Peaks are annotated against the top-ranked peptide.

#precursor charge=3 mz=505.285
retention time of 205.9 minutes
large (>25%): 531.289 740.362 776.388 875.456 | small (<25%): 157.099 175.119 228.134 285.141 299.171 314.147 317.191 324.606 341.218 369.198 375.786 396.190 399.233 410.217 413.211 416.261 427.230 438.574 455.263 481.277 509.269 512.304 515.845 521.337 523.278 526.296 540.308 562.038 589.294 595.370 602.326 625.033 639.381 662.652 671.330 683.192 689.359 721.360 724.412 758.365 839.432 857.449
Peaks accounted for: 175.119 [y1 +R], 317.191 [y3 +AA], 416.261 [y4 +V], 531.289 [y5 +D], 602.326 [y6 +A], 689.359 [y7 +S], 776.388 [y8 +S], 875.456 [y9 +V], 157.099 [b2 +VG], 228.134 [b3 +A], 341.218 [b4 +I], 455.263 [b5 +N], 526.296 [b6 +A], 639.381 [b7 +I], 399.233 [y4-NH3], 857.449 [y9-H2O], 509.269 [b6-NH3], 299.171 [internal AIN]
Suggested sequence: VGAINAIVSSADVAAR
Conf.: 99%
Formula: C64H112N20O22
Order not fixed by the main ion series: V1-G2

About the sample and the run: The sample was prepared from Physcomitrium patens. Peptides were generated by digestion with trypsin. The measurements were made on LTQ Orbitrap Velos.